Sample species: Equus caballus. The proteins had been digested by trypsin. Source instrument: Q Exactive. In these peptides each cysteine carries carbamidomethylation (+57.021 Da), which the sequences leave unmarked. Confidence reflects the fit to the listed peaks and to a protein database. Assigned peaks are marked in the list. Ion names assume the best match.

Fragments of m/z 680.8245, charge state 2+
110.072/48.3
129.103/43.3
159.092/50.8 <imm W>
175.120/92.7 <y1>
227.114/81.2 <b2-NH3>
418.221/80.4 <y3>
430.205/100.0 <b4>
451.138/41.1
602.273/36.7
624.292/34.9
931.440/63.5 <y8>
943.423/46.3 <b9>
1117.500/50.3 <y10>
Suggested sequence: SRADQAANEWGR (confidence 90%)
Calculated mass: 1359.6280 Da; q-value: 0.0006; Observed mass: 1359.634 Da; Residues the ladder does not order: S1-R2, A3-D4, Q5-E9, W10-G11